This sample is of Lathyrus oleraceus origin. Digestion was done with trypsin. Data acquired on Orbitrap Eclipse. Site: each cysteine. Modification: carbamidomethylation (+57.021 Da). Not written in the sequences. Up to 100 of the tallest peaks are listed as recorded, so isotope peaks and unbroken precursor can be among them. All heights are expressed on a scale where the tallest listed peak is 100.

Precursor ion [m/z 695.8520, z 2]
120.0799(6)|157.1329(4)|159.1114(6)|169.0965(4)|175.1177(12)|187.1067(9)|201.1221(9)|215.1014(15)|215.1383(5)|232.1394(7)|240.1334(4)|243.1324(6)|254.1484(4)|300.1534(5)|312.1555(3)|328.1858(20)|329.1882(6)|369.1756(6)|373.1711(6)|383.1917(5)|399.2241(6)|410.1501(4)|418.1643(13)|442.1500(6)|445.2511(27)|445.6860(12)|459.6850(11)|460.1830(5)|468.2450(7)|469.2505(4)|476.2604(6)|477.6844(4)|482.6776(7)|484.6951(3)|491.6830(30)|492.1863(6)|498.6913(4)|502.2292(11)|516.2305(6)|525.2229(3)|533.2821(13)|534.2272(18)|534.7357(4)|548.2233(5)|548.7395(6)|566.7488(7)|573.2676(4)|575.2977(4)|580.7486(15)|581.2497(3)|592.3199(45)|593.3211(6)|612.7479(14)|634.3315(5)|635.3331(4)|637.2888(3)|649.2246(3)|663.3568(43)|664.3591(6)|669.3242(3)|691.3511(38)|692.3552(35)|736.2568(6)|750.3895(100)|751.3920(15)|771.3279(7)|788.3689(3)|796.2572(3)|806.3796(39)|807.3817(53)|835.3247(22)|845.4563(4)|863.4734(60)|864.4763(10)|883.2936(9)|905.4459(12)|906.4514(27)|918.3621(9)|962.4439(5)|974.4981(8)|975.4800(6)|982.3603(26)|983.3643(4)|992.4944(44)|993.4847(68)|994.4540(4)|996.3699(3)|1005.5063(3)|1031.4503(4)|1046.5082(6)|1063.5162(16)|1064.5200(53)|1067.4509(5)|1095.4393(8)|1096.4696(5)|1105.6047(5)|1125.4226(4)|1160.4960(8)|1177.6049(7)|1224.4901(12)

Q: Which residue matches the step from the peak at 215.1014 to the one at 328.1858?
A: That is a gap of 113.0844, so it matches leucine or isoleucine (L/I) (residue mass 113.0841).

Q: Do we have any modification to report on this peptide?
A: Yes, record deamidation on N7.

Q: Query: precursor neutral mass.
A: Evaluating 2 × (m/z − 1.00728) gives 1389.689 Da.

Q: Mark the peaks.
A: 120.0799 F immonium, 175.1177 y1, 187.1067 a2, 215.1014 b2, 232.1394 y2, 300.1534 int(DIA), 328.1858 b3, 329.1882 b3 isotope, 373.1711 int(ASVN[Deamidated]), 399.2241 b4, 468.2450 b5-H2O, 469.2505 b5-H2O isotope, 476.2604 y4, 533.2821 y5, 634.3315 y6, 635.3331 y6 isotope, 691.3511 y7, 788.3689 y8-H2O, 806.3796 y8, 905.4459 y9, 1063.5162 y11

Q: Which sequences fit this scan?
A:
1. VDIASVN[Deamidated]GTGPFGR (confidence 0.99)

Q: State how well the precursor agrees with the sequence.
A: Expected m/z 695.8517; deviation +0.4 ppm.

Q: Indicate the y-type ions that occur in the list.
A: y1, y2, y4, y5, y6, y7, y8, y9 and y11.

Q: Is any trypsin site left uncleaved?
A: Count: 0.

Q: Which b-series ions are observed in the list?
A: b2, b3 and b4.